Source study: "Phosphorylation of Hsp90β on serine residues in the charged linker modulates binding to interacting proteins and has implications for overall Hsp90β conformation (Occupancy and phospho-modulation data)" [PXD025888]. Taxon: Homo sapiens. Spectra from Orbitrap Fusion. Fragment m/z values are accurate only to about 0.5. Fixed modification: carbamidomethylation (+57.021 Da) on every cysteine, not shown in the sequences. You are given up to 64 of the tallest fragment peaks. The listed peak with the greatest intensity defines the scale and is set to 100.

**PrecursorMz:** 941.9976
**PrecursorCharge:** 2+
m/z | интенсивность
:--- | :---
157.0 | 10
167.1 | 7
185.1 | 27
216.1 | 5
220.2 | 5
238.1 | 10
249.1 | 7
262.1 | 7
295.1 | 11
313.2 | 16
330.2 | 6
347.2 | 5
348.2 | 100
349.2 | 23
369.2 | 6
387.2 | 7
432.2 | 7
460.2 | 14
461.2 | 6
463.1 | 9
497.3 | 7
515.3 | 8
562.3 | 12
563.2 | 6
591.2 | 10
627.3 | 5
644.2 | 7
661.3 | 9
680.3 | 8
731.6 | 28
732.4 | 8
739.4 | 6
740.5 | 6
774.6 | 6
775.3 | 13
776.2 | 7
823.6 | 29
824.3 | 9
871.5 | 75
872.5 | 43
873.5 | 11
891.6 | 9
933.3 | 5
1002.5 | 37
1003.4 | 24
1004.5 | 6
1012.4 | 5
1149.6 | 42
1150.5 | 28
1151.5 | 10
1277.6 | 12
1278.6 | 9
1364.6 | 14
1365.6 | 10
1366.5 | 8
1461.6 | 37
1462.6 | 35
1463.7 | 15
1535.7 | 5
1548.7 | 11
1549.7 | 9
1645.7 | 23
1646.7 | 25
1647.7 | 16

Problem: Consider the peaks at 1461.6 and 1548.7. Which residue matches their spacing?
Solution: Peak-to-peak difference 87.1; matches serine (S), residue mass 87.0.

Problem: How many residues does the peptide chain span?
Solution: Its length is 16 residues.

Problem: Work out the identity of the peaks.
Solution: y1 (185.1); y2 (348.2); y3 (463.1); y4 (562.3); y5 (661.3); y6 (774.6); y7 (871.5); y8 (1002.5); y9 (1149.6); y10 (1277.6); y11 (1364.6); y12 (1461.6); y12^2 (731.6); y13 (1548.7); y13^2 (775.3); y14 (1645.7); y14^2 (823.6); y15^2 (891.6); b2 (238.1); b9 (1012.4); b14 (1535.7); y1-18 (167.1); y2-18 (330.2); y5-17 (644.2); b2-18 (220.2); y4+i (563.2); y7+i (872.5); y8+i (1003.4); y9+i (1150.5); y10+i (1278.6); y11+i (1365.6); y12+i (1462.6); y13+i (1549.7); y14+i (1646.7)

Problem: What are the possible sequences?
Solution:
- TK(+8)PSPSQFMPLVVDYR(+10): 0.99

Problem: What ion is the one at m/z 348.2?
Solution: At m/z 348.2: y2, corresponding to the last 2 residues (YR), charge 1+.

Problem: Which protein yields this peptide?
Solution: Polyribonucleotide nucleotidyltransferase 1, mitochondrial (PNPT1, Q8TCS8), residues 88 to 103.

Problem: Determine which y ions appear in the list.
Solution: y1, y2, y3, y4, y5, y6, y7, y8, y9, y10, y11, y12, y13, y14 and y15.